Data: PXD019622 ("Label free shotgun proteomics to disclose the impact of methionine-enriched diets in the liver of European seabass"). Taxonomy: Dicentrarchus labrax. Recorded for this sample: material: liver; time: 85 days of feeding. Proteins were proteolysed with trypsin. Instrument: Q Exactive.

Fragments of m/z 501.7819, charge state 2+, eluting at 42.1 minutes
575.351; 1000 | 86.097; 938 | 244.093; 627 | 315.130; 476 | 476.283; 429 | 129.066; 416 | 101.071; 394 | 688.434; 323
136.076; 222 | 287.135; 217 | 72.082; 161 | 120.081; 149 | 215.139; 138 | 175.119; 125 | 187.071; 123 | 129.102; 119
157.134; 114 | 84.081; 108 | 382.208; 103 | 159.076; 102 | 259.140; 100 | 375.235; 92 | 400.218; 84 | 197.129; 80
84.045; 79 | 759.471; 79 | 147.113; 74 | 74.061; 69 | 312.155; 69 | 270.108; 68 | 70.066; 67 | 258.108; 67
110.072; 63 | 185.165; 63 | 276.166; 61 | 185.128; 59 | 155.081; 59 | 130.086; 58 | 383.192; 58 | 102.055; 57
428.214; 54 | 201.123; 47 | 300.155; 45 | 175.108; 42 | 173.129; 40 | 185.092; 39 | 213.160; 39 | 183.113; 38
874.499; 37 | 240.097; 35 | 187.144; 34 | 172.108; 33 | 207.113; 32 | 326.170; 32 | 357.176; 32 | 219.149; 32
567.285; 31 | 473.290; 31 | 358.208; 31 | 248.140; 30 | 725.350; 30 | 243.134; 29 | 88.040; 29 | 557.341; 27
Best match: GADAIVTVTR, probability 99%
Modified residues: none | Error: -1.3 ppm | Explained intensity: 76% | Observed mass: 1001.549 Da
Peak assignments: 575.351 = y5+ | 86.097 = L/I immonium | 244.093 = b3+ | 315.130 = b4+ | 476.283 = y4+ | 129.066 = b2+ | 101.071 = a2+ | 688.434 = y6+ | 287.135 = a4+ | 72.082 = V immonium | 175.119 = y1+ | 187.071 = int(AD) | 157.134 = int(AI-CO) | 159.076 = int(AD-CO) | 259.140 = y2-NH3+ | 375.235 = y3+ | 400.218 = a5+ | 759.471 = y7+ | 74.061 = T immonium | 258.108 = int(ADA) | 185.165 = int(IV-CO) | 276.166 = y2+ | 185.128 = int(AI) | 428.214 = b5+ | 201.123 = int(VT) | 300.155 = int(DAI) | 173.129 = int(VT-CO) | 213.160 = int(IV) | 183.113 = int(VT-H2O) | 874.499 = y8+ | 358.208 = y3-NH3+ | 88.040 = D immonium | 557.341 = y5-H2O+